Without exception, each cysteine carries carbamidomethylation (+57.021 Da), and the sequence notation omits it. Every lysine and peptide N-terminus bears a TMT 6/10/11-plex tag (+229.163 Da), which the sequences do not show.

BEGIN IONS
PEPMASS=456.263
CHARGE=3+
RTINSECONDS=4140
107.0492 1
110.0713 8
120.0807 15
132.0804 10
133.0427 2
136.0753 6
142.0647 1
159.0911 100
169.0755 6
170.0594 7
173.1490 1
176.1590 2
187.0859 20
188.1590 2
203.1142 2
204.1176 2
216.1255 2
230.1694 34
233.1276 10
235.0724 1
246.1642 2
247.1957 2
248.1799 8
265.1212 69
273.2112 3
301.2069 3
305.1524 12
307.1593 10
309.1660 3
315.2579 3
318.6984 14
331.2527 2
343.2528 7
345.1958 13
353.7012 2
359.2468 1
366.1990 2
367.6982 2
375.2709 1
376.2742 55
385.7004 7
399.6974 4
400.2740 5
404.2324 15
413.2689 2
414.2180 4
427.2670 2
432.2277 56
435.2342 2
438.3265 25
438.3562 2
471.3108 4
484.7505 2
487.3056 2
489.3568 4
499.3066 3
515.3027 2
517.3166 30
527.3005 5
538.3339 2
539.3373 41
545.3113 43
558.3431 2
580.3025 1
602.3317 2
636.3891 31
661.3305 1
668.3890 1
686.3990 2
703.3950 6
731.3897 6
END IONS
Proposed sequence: DSLWPYK
Confidence: 95%
Modified residues: only the fixed ones
Formula: C60[13C]8H101N11[15N]2O16
Monoisotopic mass: 1365.7698 Da
Share of listed intensity explained: 61%
Bond coverage: 6 of 6
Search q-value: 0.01
Source protein: Deoxynucleoside triphosphate triphosphohydrolase SAMHD1 (Samhd1, Q60710)
Precursor neutral mass: 1365.767 Da
Fragment annotation: 376.2742 y1 +K | 539.3373 y2 +Y | 636.3891 y3 +P | 318.6984 y3++ | 345.1958 b1 +D | 432.2277 b2 +S | 545.3113 b3 +L | 731.3897 b4 +W | 359.2468 y1-NH3 | 414.2180 b2-H2O | 527.3005 b3-H2O | 404.2324 a2 | 517.3166 a3 | 703.3950 a4 | 136.0753 Imm-Y | 159.0911 Imm-W | 230.1694 whole tag

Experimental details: Taxonomy: Mus musculus. Sample conditions: material: CD4+ T cell blasts; extract: streptavidin affinity purification; mixed: p110δ-AviTag vs control pull-down, unstimulated vs TCR-stimulated. The protease here was trypsin. Which instrument and fragmentation? Q Exactive Plus and HCD.